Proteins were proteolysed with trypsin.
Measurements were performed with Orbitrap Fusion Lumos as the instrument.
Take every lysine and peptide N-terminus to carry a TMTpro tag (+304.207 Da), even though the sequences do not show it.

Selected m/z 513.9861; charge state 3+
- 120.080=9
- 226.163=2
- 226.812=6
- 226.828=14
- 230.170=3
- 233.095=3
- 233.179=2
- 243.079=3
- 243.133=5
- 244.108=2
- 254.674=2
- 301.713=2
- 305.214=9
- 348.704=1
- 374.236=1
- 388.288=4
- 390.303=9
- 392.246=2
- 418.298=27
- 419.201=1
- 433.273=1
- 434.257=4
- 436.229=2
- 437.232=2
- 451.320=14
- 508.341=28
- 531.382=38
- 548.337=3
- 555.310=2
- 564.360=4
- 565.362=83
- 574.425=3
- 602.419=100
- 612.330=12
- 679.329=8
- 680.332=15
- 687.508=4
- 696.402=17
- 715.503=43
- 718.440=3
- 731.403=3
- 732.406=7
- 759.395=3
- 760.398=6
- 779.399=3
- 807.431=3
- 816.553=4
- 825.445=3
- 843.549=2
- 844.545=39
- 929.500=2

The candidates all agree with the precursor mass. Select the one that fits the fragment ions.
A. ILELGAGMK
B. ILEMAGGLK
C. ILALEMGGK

C. Matched b and y ions stand at 4 for A, 4 for B and 13 for C.

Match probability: 0.99
Explained peaks: {"b3": 602.419, "y3": 565.362, "b4": 715.503, "b5": 844.545, "b2": 531.382, "y2": 508.341, "b1": 418.298, "y4": 696.402, "y1": 451.320, "intact tag": 305.214, "a1": 390.303, "int LE": 243.133, "a5": 816.553, "a4": 687.508, "y3-NH3": 548.337, "y5": 825.445, "a3": 574.425, "y5-H2O": 807.431, "y2 2+": 254.674, "y1 2+": 226.163, "y4 2+": 348.704}
Likely interfering peptide: SYGFVGWNFR [z=3] - y3 436.229, b2 555.310, b3 612.330, y5 679.329, b4 759.395